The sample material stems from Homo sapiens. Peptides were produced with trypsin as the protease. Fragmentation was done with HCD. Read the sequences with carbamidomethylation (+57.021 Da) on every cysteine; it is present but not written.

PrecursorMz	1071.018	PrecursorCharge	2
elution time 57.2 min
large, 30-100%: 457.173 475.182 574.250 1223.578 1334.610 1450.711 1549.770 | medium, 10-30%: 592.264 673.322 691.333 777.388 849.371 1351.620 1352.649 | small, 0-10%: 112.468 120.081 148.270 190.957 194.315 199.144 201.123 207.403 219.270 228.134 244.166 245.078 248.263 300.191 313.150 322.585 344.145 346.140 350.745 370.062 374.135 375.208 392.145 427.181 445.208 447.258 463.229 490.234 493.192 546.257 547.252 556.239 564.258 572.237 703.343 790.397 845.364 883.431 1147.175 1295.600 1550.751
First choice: EDFTVVVQPFFENVDMPK
Certainty: very high
Elemental formula: C99H145N21O30S
Calculated mass: 2140.0187 Da
Explained intensity: 70%
Bonds covered: 11 of 17
From protein: Phospholipase B1, membrane-associated (PLB1, Q6P1J6)
Organism: Homo sapiens
Precursor neutral mass: 2140.021 Da
Order not shown by the fragments: E1-D2, P9-E12, N13-V14, P17-K18
Assignments: [(244.166, "y2+ +PK"), (375.208, "y3+ +M"), (490.234, "y4+ +D"), (703.343, "y6+ +NV"), (1223.578, "y10+"), (1351.620, "y11+ +Q"), (1450.711, "y12+ +V"), (1549.770, "y13+ +V"), (245.078, "b2+ +ED"), (392.145, "b3+ +F"), (493.192, "b4+ +T"), (592.264, "b5+ +V"), (691.333, "b6+ +V"), (790.397, "b7+ +V"), (1334.610, "y11-NH3+"), (374.135, "b3-H2O+"), (475.182, "b4-H2O+"), (574.250, "b5-H2O+"), (673.322, "b6-H2O+"), (199.144, "internal VV"), (201.123, "internal TV"), (228.134, "internal VQ"), (300.191, "internal TVV"), (447.258, "internal FTVV"), (120.081, "F immonium")]